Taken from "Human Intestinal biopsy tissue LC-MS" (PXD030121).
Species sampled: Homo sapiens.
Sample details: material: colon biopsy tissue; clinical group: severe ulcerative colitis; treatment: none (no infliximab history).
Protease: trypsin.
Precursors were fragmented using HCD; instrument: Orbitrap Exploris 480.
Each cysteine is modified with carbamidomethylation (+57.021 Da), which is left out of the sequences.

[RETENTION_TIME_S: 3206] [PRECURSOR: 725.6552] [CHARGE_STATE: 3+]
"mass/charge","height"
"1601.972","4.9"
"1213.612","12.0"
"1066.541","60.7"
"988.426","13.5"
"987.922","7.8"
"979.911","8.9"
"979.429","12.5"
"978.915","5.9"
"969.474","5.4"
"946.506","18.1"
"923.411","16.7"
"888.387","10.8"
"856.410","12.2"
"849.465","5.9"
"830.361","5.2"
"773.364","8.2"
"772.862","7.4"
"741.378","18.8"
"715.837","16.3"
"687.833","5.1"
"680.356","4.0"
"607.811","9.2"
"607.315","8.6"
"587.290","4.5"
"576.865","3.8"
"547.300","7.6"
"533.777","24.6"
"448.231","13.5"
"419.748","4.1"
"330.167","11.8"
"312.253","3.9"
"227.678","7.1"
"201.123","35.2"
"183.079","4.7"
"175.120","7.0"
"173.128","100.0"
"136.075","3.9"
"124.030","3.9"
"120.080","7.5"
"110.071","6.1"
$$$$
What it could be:
  SIEADDNGCFPLDGHVLCR: 99%
Elemental formula: C90H139N27O32S2
Share of listed intensity explained: 82%
Backbone bonds with an ion: 13 of 18
Protein match: Zyxin (ZYX, Q15942)
Residues: 545-563
Taxon: Homo sapiens
Neutral mass: 2173.944 Da
Termini: one end was not made by the enzyme
Order taken from the database: S1-I2, A4-D5, G8-C9, G14-H15, L17-C18
Fragment assignments: 110.071 -> imm. H, 120.080 -> imm. F, 173.128 -> a2, 175.120 -> y1, 201.123 -> b2, 330.167 -> b3, 448.231 -> y3, 533.777 -> y9 2+, 547.300 -> y4, 607.315 -> y10 2+, 607.811 -> y10 2+ isotope, 715.837 -> y12 2+, 741.378 -> y6, 772.862 -> y13 2+, 773.364 -> y13 2+ isotope, 830.361 -> y14 2+, 856.410 -> y7, 923.411 -> y16 2+, 969.474 -> y8, 978.915 -> y17-H2O 2+, 979.429 -> y17-NH3 2+, 987.922 -> y17 2+, 988.426 -> y17 2+ isotope, 1066.541 -> y9, 1213.612 -> y10